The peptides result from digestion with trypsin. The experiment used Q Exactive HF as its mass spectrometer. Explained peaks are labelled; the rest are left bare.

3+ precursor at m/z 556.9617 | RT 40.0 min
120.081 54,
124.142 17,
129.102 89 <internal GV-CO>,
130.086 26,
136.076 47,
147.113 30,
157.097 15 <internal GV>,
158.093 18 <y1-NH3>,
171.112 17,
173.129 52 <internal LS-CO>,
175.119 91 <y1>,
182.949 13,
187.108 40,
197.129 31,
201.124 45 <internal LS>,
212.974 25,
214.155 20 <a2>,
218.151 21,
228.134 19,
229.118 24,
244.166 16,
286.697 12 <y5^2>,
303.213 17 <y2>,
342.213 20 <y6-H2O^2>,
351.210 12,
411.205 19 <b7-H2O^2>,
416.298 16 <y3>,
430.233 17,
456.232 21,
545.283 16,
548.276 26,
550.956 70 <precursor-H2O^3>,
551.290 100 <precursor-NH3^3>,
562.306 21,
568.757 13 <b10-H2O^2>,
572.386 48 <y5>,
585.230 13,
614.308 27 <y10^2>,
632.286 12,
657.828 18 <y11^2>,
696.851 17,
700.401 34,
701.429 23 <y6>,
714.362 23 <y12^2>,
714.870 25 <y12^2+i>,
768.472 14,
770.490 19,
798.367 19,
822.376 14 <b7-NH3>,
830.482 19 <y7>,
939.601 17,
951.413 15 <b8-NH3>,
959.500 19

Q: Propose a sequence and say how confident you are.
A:
- QLLSHMEEEGVIKR - high

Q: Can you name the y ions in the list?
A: y1, y2, y3, y5, y6, y7, y10, y11 and y12.

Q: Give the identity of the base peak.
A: You are looking at precursor-NH3^3 at m/z 551.290, which corresponds to the whole peptide after loss of ammonia.